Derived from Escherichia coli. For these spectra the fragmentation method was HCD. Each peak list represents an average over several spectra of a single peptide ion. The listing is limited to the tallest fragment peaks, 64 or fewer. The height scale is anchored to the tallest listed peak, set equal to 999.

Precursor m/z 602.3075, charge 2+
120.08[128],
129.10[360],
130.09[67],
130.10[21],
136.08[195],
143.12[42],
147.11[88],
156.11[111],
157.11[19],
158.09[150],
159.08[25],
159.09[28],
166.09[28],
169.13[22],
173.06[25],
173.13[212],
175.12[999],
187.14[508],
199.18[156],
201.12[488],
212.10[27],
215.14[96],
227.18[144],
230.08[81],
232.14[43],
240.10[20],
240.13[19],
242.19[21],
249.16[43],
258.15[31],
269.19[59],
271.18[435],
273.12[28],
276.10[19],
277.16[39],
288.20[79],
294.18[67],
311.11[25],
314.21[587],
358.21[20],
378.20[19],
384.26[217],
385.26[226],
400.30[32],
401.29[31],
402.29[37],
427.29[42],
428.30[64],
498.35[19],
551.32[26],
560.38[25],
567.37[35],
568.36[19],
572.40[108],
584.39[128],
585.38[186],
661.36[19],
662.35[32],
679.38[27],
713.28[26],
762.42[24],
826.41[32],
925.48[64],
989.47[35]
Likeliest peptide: TLYM(ox)QGSLKF
Chance of being right: 99%
Theoretical neutral mass: 1202.6005 Da | Bond coverage: 6 of 9 | Protein match: Fe(3+) dicitrate transport protein FecA (fecA, P13036) | Species: Escherichia coli
Peak identities:
120.08[128] "immonium F",
129.10[360] "unknown",
130.09[67] "unknown",
130.10[21] "unknown",
136.08[195] "immonium Y",
143.12[42] "unknown",
147.11[88] "unknown",
156.11[111] "unknown",
157.11[19] "unknown",
158.09[150] "unknown",
159.08[25] "unknown",
159.09[28] "unknown",
166.09[28] "y1",
169.13[22] "unknown",
173.06[25] "unknown",
173.13[212] "unknown",
175.12[999] "unknown",
187.14[508] "a2",
199.18[156] "unknown",
201.12[488] "unknown",
212.10[27] "unknown",
215.14[96] "b2",
227.18[144] "unknown",
230.08[81] "unknown",
232.14[43] "unknown",
240.10[20] "unknown",
240.13[19] "unknown",
242.19[21] "unknown",
249.16[43] "unknown",
258.15[31] "unknown",
269.19[59] "unknown",
271.18[435] "unknown",
273.12[28] "unknown",
276.10[19] "unknown",
277.16[39] "y2-NH3",
288.20[79] "unknown",
294.18[67] "y2",
311.11[25] "unknown",
314.21[587] "unknown",
358.21[20] "unknown",
378.20[19] "b3",
384.26[217] "unknown",
385.26[226] "unknown",
400.30[32] "unknown",
401.29[31] "unknown",
402.29[37] "unknown",
427.29[42] "unknown",
428.30[64] "unknown",
498.35[19] "unknown",
551.32[26] "y5",
560.38[25] "unknown",
567.37[35] "unknown",
568.36[19] "unknown",
572.40[108] "unknown",
584.39[128] "unknown",
585.38[186] "unknown",
661.36[19] "y6-H2O",
662.35[32] "y6-NH3",
679.38[27] "y6",
713.28[26] "unknown",
762.42[24] "y7-CH4SO",
826.41[32] "y7",
925.48[64] "y8-CH4SO",
989.47[35] "y8"